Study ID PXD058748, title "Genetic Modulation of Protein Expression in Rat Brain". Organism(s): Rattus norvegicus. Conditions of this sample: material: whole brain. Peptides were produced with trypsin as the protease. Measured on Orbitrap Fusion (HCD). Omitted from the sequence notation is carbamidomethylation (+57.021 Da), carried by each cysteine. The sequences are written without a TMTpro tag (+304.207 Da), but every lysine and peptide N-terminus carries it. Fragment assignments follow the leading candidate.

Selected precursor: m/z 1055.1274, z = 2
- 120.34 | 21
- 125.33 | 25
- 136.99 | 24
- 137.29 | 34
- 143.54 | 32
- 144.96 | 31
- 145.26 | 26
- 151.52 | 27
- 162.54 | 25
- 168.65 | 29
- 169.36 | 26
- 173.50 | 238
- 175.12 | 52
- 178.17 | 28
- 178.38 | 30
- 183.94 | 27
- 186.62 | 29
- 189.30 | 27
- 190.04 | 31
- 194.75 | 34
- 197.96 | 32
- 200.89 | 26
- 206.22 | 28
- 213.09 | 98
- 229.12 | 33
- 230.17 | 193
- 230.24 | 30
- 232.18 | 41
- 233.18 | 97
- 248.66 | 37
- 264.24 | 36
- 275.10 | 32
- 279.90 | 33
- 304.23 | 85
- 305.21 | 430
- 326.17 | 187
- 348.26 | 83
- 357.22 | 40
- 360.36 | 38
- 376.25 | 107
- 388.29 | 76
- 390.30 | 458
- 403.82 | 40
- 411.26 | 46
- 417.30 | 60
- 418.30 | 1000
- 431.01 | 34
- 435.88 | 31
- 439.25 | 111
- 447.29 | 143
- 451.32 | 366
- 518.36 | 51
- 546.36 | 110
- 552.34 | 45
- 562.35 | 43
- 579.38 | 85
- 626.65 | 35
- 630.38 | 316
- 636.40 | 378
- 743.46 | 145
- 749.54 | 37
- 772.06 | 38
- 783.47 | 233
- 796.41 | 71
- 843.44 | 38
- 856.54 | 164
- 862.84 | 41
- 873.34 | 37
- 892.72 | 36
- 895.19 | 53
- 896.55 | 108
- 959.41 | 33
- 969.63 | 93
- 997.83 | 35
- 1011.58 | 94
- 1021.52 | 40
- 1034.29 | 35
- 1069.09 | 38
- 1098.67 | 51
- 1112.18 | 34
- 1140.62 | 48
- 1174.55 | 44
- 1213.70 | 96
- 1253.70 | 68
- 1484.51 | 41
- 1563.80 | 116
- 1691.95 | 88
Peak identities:
m/z 451.32: y1
m/z 579.38: y2
m/z 636.40: y3
m/z 783.47: y4
m/z 896.55: y5
m/z 1011.58: y6
m/z 1140.62: y7
m/z 1253.70: y8
m/z 1691.95: y12
m/z 418.30: b1
m/z 630.38: b3
m/z 743.46: b4
m/z 856.54: b5
m/z 969.63: b6
m/z 1098.67: b7
m/z 1213.70: b8
m/z 562.35: y2-NH3
m/z 390.30: a1
m/z 213.09: int(PD)
m/z 229.12: int(DL)
m/z 326.17: int(PDL)
m/z 439.25: int(PDLL)
m/z 552.34: int(PDLLL)
m/z 305.21: intact tag
Leading candidate: LPDLLLEDLFGQK
Est. probability: 0.99
Modified residues: only the fixed ones; Chemical formula: C86[13C]14H163N17[15N]4O27; Intensity explained: 60%; Bonds covered: 11 of 12; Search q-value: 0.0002